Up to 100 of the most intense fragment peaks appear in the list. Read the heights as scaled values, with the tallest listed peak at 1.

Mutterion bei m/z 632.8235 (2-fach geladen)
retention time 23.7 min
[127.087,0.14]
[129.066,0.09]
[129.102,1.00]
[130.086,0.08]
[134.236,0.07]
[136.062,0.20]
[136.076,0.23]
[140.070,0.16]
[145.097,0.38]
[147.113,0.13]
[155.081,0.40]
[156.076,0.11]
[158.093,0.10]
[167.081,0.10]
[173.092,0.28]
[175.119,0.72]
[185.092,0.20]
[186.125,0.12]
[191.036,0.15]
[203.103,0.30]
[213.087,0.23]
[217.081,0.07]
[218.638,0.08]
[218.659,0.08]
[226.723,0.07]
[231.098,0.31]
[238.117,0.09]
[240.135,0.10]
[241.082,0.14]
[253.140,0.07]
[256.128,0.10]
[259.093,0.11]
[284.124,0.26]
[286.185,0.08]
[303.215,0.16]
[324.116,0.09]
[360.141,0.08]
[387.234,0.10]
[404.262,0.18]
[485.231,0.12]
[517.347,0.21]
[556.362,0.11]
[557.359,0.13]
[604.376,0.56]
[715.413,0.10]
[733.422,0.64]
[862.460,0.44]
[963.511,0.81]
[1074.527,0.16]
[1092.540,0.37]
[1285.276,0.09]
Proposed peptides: {"ATETEESLTKR": "99%"}
PTMs: none
Formula: C51H89N15O22
Calculated mass: 1263.6307 Da
Precursor mass error: +1.4 ppm
Order not shown by the fragments: A1-T2
What each peak is:
- a2+, 145.097
- b2-H2O+, 155.081
- y1-NH3+, 158.093
- b2+, 173.092
- y1+, 175.119
- int(TE-CO), 203.103
- int(TE-H2O), 213.087
- int(ES), 217.081
- int(TE), 231.098
- int(EE-H2O), 241.082
- int(EE), 259.093
- b3-H2O+, 284.124
- y2-NH3+, 286.185
- y2+, 303.215
- int(ETE), 360.141
- y3-NH3+, 387.234
- y3+, 404.262
- y4+, 517.347
- y5+, 604.376
- y6-H2O+, 715.413
- y6+, 733.422
- y7+, 862.460
- y8+, 963.511
- y9+, 1092.540

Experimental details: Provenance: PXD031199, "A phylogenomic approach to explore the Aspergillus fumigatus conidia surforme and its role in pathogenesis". Trypsin shaving of the conidial surface of four Aspergillus species (A. fumigatus, A. fischeri, A. oerlinghausenensis, A. lentulus) in resting and swollen (4 h germinated) conidia. The aim is to find surface proteins unique to A. fumigatus. Three biological replicates per species. Recorded for this sample: material: conidial surface peptides (trypsin shaving); medium: potato dextrose agar. Proteolysis: trypsin. The spectra were recorded on Q Exactive HF.